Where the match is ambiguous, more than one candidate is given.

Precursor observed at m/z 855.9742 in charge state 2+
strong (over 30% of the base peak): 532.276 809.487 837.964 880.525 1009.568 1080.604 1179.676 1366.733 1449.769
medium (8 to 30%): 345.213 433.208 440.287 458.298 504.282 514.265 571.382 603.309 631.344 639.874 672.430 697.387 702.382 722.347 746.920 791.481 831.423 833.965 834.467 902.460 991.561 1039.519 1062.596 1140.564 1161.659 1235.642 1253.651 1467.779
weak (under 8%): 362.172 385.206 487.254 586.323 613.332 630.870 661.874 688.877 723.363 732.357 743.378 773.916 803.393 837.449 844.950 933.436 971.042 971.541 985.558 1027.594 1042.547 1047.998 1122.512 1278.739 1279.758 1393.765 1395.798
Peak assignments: y3 +TPK at 345.213; y4 +L at 458.298; y5 +I at 571.382; y6 +T at 672.430; y7 +H at 809.487; y8 +A at 880.525; y9 +Q(+0.98) at 1009.568; y10 +A at 1080.604; y11 +V at 1179.676; y12 +V at 1278.739; y12(2+) at 639.874; y13 +D at 1393.765; y13(2+) at 697.387; y14(2+) +V at 746.920; b4 at 433.208; b5 +V at 532.276; b6 +V at 631.344; b7 +A at 702.382; b8 +Q(+0.98) at 831.423; b9 +A at 902.460; b10 +H at 1039.519; b11 +T at 1140.564; b12 +I at 1253.651; b13 +L at 1366.733; b14 +T at 1467.779; y4-H2O at 440.287; y7-H2O at 791.481; y9-H2O at 991.561; y10-H2O at 1062.596; y11-H2O at 1161.659; y12-H2O(2+) at 630.870; y13-NH3(2+) at 688.877; b5-H2O at 514.265; b6-H2O at 613.332; b12-H2O at 1235.642; b14-H2O at 1449.769; b15-H2O(2+) at 773.916; a5 at 504.282; internal FVD at 362.172; internal DVVA at 385.206
Best hit: AFVDVVAQ(+0.98)AHTILTPK - 0.99
PTMs: deamidation on Q8; Molecular formula: C79H127N19O23; Error: -0.8 ppm; Matched intensity: 83%; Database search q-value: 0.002; Neutral mass: 1709.934 Da; Order not shown by the fragments: A1-F2, P15-K16

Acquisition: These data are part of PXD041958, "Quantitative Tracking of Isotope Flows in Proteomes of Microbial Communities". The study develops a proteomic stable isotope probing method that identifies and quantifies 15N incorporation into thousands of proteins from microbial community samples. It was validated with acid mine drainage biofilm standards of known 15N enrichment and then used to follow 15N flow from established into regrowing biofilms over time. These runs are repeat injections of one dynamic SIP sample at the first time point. Chemoautotrophic acid mine drainage biofilms grown in laboratory bioreactors with (15NH4)2SO4 as nitrogen source; whole-cell protein extract digested and analysed by LC-MS/MS on an LTQ Orbitrap Velos with Orbitrap MS2. Sample details: organism: acid mine drainage microbial community; material: biofilm; time: time point 0; setting: laboratory bioreactor, 40 °C, aerobic. Digestion enzyme: trypsin. Acquired on LTQ Orbitrap Velos with CID.